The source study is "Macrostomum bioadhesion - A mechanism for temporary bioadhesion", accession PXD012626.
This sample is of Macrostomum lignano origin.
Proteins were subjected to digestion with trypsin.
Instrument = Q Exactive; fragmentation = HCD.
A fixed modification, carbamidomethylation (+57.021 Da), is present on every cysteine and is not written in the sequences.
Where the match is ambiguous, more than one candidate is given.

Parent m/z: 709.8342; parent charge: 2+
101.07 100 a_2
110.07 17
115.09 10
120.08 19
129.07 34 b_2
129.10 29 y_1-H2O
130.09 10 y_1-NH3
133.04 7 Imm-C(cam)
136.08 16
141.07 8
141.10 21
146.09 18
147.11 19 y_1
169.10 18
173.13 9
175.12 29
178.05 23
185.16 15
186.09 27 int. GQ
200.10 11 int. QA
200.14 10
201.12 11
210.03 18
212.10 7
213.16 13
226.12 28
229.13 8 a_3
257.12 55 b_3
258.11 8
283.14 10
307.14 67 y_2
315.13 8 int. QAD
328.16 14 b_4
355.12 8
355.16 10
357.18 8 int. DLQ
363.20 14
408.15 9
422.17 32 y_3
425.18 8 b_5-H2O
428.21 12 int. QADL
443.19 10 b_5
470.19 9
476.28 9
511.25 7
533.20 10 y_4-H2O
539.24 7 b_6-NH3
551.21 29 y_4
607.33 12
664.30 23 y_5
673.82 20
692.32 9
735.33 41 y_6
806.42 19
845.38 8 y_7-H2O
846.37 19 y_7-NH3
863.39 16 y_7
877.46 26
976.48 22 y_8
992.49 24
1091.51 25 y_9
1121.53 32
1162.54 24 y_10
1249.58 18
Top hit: AGQADLQALEDCK
Assignment confidence: confident
Error: +2.2 ppm
Matched intensity: 56%
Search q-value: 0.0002
Measured neutral mass: 1417.654 Da
Order taken from the database: A1-G2